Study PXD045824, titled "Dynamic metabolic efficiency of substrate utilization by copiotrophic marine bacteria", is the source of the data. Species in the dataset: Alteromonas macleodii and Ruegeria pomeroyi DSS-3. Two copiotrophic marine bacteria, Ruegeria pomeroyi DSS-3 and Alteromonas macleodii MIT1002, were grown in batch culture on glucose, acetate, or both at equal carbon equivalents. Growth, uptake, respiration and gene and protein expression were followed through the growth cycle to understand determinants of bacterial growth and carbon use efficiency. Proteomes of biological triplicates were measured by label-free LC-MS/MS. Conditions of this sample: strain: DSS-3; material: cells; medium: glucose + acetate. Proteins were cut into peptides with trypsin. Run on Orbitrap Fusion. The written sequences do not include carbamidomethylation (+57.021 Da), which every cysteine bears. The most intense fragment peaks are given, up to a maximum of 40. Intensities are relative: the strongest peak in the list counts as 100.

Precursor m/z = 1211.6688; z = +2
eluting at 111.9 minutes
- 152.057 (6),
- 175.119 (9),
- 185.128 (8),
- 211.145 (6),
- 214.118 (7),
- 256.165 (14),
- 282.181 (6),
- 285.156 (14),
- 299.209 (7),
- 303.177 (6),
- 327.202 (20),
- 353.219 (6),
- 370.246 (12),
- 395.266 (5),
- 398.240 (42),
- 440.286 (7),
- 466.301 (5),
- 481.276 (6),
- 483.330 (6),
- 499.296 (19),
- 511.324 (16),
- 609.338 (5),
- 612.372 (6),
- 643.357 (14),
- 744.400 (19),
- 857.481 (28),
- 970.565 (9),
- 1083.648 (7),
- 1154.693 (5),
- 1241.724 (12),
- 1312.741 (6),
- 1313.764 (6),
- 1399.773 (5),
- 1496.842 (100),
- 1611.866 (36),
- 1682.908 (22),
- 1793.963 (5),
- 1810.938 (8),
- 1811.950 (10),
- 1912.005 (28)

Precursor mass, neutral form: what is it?
2421.323 Da, found by subtracting 1.00728 from the m/z and multiplying the difference by 2.

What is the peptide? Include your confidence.
ALAAAITQADPSASALILTGSPVAGR
Chance of being right: 0.99
Competing matches: n/a

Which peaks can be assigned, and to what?
mz,ion
1496.84,y16
398.24,b5
1611.87,y17
857.48,y9
1912.01,y20
1682.91,y18
327.20,b4
499.30,y5
744.40,y8
511.32,b6
256.17,b3
643.36,y7
1241.72,y13
370.25,a5
970.57,y10
175.12,y1
185.13,b2
214.12,int AAA
1083.65,y11
299.21,a4
303.18,y3
612.37,b7
1312.74,y14
483.33,a6
1154.69,y12
1399.77,y15

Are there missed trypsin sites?
Missed cleavages: none.